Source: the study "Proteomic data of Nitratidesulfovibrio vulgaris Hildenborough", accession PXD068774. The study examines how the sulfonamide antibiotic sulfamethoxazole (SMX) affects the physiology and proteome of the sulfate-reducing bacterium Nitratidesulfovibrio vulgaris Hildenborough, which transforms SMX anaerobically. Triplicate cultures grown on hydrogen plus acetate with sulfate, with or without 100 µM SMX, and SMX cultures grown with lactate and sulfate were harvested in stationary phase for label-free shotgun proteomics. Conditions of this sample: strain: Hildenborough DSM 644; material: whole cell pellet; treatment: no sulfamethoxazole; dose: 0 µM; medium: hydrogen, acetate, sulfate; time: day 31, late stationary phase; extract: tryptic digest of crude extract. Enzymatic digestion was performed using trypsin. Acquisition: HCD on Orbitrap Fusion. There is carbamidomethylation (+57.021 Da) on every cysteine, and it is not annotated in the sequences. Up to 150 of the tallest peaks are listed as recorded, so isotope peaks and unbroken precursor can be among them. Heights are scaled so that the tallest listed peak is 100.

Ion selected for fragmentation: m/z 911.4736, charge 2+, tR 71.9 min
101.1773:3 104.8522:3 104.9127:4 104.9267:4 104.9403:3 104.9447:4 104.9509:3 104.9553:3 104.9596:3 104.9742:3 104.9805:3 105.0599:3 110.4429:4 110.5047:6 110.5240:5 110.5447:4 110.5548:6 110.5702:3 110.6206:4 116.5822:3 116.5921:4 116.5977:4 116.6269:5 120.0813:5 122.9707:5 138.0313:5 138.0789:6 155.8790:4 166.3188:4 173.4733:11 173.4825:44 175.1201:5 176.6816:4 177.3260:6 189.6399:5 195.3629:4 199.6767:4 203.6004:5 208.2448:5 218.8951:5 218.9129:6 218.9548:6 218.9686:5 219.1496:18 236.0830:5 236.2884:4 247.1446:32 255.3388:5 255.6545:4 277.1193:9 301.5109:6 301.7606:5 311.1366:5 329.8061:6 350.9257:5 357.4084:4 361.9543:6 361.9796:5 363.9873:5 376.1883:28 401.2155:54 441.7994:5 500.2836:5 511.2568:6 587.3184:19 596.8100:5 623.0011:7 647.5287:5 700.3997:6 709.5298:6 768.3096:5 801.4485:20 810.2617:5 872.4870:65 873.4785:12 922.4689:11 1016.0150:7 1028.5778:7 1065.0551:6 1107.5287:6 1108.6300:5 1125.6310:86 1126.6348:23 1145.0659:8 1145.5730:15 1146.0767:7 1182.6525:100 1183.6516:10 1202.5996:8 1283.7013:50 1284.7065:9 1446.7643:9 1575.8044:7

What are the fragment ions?
120.0813	Imm-F
175.1201	y1
219.1496	a2
247.1446	b2
277.1193	int. FE
376.1883	b3
401.2155	y3
500.2836	y4
587.3184	y5
700.3997	y6
801.4485	y7
872.4870	y8
1028.5778	y10
1125.6310	y11
1126.6348	y11 M+1
1182.6525	y12
1183.6516	y12 M+1
1283.7013	y13
1284.7065	y13 M+1
1446.7643	y14
1575.8044	y15

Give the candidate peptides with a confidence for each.
VFEYTGPGVATLSVPER
Conf.: confident

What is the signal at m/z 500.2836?
For m/z 500.2836, the assignment is y4: the last 4 residues (VPER), charge 1+.

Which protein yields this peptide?
Aconitate hydratase A (DVU_1064, Q72D65), residues 191 to 207.

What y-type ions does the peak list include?
y1, y3, y4, y5, y6, y7, y8, y10, y11, y12, y13, y14 and y15.

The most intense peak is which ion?
For m/z 1182.6525, the assignment is y12: the last 12 residues (GPGVATLSVPER), charge 1+.